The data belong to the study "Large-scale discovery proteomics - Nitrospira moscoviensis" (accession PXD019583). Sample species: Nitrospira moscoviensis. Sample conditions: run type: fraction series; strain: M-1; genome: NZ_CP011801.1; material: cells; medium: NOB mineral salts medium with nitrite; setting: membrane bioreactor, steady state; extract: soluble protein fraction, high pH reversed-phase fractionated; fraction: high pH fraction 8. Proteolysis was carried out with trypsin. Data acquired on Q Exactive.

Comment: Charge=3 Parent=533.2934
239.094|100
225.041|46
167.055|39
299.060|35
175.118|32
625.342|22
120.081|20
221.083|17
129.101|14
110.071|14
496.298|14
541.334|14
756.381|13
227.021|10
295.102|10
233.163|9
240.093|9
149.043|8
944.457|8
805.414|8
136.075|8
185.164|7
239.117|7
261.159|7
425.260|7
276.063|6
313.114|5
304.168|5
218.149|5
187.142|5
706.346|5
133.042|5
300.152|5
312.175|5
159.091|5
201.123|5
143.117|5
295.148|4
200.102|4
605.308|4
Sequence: KADLLLSTMEALHR [confident, 99%]
Modifications: none; Theoretical neutral mass: 1596.8658 Da; Precursor error: -4.6 ppm; Matched intensity: 26%; Cleavages seen: 8 of 13; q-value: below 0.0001; Protein: TldD/PmbA family protein (NITMOv2_4831, A0A0K2GK14); Protein positions: 128-141; Taxon: Nitrospira moscoviensis
Explained peaks: 175.118: y1; 312.175: y2; 425.260: y3; 496.298: y4; 625.342: y5; 756.381: y6; 944.457: y8; 541.334: b5; 295.148: y2-NH3; 304.168: y5-H2O(2+); 300.152: internal ADL; 110.071: imm H